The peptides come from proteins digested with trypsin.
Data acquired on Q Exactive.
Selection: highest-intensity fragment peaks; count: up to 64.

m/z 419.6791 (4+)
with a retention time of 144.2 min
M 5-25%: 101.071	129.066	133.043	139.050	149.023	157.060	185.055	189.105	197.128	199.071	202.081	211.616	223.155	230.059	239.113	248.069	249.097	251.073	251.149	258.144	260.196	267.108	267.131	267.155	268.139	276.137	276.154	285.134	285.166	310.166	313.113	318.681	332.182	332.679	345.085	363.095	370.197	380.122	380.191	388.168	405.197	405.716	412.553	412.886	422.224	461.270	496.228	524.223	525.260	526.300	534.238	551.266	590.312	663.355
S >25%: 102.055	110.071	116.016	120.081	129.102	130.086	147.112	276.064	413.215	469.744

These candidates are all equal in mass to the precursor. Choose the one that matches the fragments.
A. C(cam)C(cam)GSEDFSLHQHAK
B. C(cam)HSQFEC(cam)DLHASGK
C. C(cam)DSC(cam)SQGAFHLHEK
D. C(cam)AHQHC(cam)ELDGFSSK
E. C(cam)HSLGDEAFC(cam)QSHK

Option C: C(cam)DSC(cam)SQGAFHLHEK.

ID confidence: 99%
Assignments:
ion	m/z
immonium H	110.07
y1-H2O	129.10
immonium F	120.08
y1-NH3	130.09
immonium E	102.06
y1	147.11
y3	413.22
b2	276.06
y8++	469.74
b3	363.10
a1	133.04
immonium Q	101.07
y9-NH3++	525.26
int(HL)	251.15
int(HE)	267.11
b3-H2O	345.09
y2-H2O	258.14
y4	526.30
int(GA)	129.07
y6++	405.72
a2	248.07
int(HE-CO)	239.11
int(HL-CO)	223.16
y5	663.36
y2	276.15
int(HE-H2O)	249.10
int(FH)	285.13
y5++	332.18
int(LHE)	380.19
Probably co-isolated: QRHEIESNLK, charge 3, m/z 418.56; its peaks: y2 260.20, b2 285.17, b3 422.22, y4 461.27, b4 551.27, y5 590.31